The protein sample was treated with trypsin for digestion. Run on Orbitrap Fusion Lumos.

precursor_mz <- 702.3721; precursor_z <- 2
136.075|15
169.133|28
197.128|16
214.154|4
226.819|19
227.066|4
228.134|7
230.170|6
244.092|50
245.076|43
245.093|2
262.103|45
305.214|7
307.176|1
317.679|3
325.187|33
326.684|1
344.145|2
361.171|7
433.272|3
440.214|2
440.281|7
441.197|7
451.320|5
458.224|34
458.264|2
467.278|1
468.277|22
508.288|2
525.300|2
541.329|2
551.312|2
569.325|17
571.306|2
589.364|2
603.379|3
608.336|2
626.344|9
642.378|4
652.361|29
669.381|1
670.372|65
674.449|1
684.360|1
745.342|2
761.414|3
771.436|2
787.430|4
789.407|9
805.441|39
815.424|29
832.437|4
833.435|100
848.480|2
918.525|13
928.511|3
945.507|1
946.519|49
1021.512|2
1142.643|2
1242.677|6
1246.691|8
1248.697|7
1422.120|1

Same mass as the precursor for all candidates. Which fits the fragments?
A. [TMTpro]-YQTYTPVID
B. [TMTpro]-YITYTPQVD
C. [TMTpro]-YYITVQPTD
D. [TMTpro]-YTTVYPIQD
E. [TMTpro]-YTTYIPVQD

Answer: E
How many b and y ions does each candidate match? 1 for A, 4 for B, 1 for C, 5 for D and 10 for E.

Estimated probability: 99%
Peak labels: y2 = 262.103, y3 = 361.171, y4 = 458.224, y5 = 571.306, b1 = 468.277, b2 = 569.325, b3 = 670.372, b4 = 833.435, b5 = 946.519, b7 = 1142.643, y2-H2O = 244.092, y2-NH3 = 245.076, y3-NH3 = 344.145, y4-H2O = 440.214, y4-NH3 = 441.197, b2-H2O = 551.312, b3-H2O = 652.361, b4-H2O = 815.424, b5-H2O = 928.511, a1 = 440.281, a2 = 541.329, a3 = 642.378, a4 = 805.441, a5 = 918.525, int PV-CO = 169.133, int PV = 197.128, int VQ = 228.134, int PVQ = 325.187, imm Y = 136.075, intact tag = 305.214